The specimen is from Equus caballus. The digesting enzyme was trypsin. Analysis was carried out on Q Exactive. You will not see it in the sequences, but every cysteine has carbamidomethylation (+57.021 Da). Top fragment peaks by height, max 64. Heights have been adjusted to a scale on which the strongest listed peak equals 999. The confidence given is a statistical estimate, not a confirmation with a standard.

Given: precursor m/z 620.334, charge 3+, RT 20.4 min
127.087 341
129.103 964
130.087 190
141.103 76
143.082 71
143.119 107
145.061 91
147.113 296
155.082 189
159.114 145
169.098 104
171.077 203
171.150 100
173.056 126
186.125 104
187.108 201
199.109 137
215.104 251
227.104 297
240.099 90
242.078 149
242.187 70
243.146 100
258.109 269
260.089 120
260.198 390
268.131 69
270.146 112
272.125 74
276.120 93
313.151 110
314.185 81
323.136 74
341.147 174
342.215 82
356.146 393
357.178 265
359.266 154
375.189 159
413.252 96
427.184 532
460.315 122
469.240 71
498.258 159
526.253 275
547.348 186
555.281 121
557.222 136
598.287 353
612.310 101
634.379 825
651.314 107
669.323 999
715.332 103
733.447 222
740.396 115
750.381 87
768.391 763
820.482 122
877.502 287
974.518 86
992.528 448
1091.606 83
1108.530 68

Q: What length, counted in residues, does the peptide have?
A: 19 residues.

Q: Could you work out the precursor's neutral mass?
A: Neutral mass: 1857.980 Da; formula: (m/z − 1.00728) × 3.

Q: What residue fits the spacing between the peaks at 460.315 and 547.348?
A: Observed difference: 87.033. Matching residue: serine (S). Residue mass: 87.032.

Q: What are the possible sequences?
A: GGKPEEAVVDGSVSSTVLK [0.99]

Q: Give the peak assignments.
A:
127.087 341 none
129.103 964 y1-H2O
130.087 190 y1-NH3
141.103 76 none
143.082 71 none
143.119 107 none
145.061 91 int GS
147.113 296 y1
155.082 189 none
159.114 145 int SV-CO
169.098 104 int SV-H2O
171.077 203 none
171.150 100 none
173.056 126 int DG
186.125 104 int GK
187.108 201 int SV
199.109 137 int PE-CO
215.104 251 int VD
227.104 297 int PE
240.099 90 none
242.078 149 int DGS-H2O
242.187 70 y2-H2O
243.146 100 b3
258.109 269 int SST-H2O
260.089 120 int DGS
260.198 390 y2
268.131 69 none
270.146 112 none
272.125 74 int VDG
276.120 93 int SST
313.151 110 none
314.185 81 none
323.136 74 none
341.147 174 none
342.215 82 none
356.146 393 int PEE
357.178 265 none
359.266 154 y3
375.189 159 int VSST
413.252 96 none
427.184 532 int PEEA
460.315 122 y4
469.240 71 b5
498.258 159 none
526.253 275 int PEEAV
547.348 186 y5
555.281 121 none
557.222 136 none
598.287 353 b6
612.310 101 none
634.379 825 y6
651.314 107 b7-H2O
669.323 999 b7
715.332 103 none
733.447 222 y7
740.396 115 a8
750.381 87 b8-H2O
768.391 763 b8
820.482 122 y8
877.502 287 y9
974.518 86 y10-H2O
992.528 448 y10
1091.606 83 y11
1108.530 68 b12-H2O

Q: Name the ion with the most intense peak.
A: m/z 669.323 is due to b7, that is, the first 7 residues (GGKPEEA), charge 1+.

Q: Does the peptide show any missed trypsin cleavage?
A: No missed cleavages.